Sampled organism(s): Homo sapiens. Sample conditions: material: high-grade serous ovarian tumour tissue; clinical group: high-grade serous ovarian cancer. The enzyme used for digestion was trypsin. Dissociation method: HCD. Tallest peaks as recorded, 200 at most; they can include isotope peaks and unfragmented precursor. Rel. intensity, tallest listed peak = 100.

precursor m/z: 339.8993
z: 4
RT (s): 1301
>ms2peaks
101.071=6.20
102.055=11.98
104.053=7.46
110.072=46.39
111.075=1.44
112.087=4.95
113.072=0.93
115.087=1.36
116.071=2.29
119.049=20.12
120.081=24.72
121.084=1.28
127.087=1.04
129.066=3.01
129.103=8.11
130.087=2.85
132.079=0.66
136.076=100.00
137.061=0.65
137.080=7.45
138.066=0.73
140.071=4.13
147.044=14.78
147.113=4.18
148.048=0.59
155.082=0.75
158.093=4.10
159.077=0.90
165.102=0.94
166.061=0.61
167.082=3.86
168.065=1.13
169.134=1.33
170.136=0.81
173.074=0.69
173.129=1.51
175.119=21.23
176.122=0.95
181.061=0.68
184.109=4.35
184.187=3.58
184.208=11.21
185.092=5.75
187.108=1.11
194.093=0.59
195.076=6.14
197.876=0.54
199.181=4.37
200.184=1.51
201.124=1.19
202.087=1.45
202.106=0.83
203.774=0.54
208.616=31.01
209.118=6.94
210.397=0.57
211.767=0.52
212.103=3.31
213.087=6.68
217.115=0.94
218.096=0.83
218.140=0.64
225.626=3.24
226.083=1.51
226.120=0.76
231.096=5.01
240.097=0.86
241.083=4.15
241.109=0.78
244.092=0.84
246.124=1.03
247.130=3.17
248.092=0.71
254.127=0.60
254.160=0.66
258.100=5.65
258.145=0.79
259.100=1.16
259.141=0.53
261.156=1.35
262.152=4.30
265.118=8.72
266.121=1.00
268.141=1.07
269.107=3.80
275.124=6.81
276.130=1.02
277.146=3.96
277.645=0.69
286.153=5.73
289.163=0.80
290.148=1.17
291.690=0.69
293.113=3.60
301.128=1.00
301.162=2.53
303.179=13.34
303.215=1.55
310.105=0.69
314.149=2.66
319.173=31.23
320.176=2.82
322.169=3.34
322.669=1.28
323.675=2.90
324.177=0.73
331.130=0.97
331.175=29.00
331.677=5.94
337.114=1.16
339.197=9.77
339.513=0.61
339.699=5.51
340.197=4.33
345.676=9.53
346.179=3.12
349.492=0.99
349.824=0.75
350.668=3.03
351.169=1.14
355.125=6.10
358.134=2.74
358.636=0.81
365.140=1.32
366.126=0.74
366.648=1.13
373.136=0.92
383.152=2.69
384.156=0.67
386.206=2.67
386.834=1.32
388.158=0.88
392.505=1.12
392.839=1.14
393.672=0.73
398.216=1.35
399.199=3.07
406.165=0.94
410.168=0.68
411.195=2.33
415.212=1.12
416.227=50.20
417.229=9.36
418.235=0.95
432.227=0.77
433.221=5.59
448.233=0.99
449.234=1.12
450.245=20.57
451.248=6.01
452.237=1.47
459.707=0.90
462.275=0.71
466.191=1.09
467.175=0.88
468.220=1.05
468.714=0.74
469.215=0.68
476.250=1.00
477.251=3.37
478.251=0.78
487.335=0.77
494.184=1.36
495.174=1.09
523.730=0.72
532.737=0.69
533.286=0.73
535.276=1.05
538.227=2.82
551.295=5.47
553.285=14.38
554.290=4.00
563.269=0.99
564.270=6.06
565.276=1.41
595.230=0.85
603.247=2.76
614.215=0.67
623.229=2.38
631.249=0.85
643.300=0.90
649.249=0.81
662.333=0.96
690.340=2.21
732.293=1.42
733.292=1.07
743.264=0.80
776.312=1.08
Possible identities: {"YEENMHHPGSR": "secure"}
Monoisotopic mass: 1355.5677 Da
Protein match: Mucin-16 (MUC16, Q8WXI7)
Location: 13492-13502
Taxon: Homo sapiens
Order not shown by the fragments: Y1-E2
Identified fragments:
102.055  E immonium
104.053  M immonium
110.072  H immonium
111.075  H immonium M+1
112.087  R-NH3 immonium
127.087  internal-PG-CO
136.076  Y immonium
137.080  Y immonium M+1
155.082  internal-PG
158.093  y1-NH3
175.119  y1
176.122  y1 M+1
208.616  y4 2+
209.118  y4 2+ M+1
226.083  internal-EN-H2O
244.092  internal-EN
247.130  internal-HH-CO
262.152  y2
265.118  a2
266.121  a2 M+1
268.141  y5-H2O 2+
269.107  internal-MH
275.124  internal-HH
276.130  internal-HH M+1
277.146  y5 2+
277.645  y5 2+ M+1
293.113  b2
301.162  y3-H2O
319.173  y3
320.176  y3 M+1
345.676  y6 2+
346.179  y6 2+ M+1
355.125  internal-EEN-H2O
373.136  internal-EEN
383.152  internal-NMH
384.156  internal-NMH M+1
398.216  y4-H2O
399.199  y4-NH3
406.165  internal-MHH
411.195  y7 2+
416.227  y4
417.229  y4 M+1
418.235  y4 M+2
459.707  y8-NH3 2+
468.220  y8 2+
523.730  y9-H2O 2+
532.737  y9 2+
535.276  y5-H2O
553.285  y5
554.290  y5 M+1
690.340  y6